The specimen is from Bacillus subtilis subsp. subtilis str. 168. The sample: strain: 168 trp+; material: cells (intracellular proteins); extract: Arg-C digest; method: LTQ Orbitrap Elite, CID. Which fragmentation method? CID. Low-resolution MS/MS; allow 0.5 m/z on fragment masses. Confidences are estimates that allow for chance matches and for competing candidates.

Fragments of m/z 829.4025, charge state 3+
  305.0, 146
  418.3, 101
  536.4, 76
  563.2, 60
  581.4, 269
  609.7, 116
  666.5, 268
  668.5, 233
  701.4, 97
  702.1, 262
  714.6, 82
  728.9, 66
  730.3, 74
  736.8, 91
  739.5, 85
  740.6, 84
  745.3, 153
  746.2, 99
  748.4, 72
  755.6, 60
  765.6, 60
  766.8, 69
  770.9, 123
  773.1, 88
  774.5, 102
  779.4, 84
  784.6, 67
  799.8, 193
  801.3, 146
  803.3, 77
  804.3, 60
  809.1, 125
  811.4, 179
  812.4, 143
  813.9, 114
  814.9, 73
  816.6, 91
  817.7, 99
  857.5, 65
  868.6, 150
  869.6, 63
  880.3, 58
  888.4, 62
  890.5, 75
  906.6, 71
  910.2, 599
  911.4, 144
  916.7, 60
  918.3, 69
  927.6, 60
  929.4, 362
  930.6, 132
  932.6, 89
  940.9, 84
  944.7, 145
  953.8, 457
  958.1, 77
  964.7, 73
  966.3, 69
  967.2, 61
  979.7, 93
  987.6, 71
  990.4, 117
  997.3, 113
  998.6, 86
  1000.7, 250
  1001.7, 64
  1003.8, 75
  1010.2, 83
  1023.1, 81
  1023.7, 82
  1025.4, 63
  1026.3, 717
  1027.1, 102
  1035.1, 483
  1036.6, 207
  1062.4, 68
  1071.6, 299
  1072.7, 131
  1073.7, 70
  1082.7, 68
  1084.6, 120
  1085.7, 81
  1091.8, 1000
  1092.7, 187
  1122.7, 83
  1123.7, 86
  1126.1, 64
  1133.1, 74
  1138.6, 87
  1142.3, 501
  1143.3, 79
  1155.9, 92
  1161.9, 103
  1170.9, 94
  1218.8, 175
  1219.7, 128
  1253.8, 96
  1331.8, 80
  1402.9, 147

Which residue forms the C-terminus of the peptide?
Q, that is, glutamine.

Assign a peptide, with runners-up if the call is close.
VGSAEETAALAAFLASEEASYITGQ
Confidence: 99%
Alternatives: none found

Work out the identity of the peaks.
- y4, 418.3
- b12 2+, 536.4
- y5, 581.4
- b14 2+, 666.5
- y6, 668.5
- b15 2+, 702.1
- y7, 739.5
- b8 or b16 2+, 745.3
- b9, 816.6
- y8, 868.6
- y8 M+1, 869.6
- b19 2+, 910.2
- b10, 929.4
- b10 M+1, 930.6
- b20-H2O 2+, 944.7
- b20 2+, 953.8
- b11, 1000.7
- b11 M+1, 1001.7
- b21-H2O 2+, 1026.3
- b21 2+, 1035.1
- b12, 1071.6
- b12 M+1, 1072.7
- b22-H2O 2+, 1082.7
- y10, 1084.6
- y10 M+1, 1085.7
- b22 2+, 1091.8
- y11-NH3, 1138.6
- b23 2+, 1142.3
- b24-H2O 2+, 1161.9
- b24 2+, 1170.9
- b13, 1218.8
- b13 M+1, 1219.7
- b14, 1331.8
- b15, 1402.9

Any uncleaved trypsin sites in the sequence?
Missed cleavages: none.

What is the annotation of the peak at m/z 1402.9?
What appears at m/z 1402.9 is b15, namely the first 15 residues (VGSAEETAALAAFLA), charge 1+.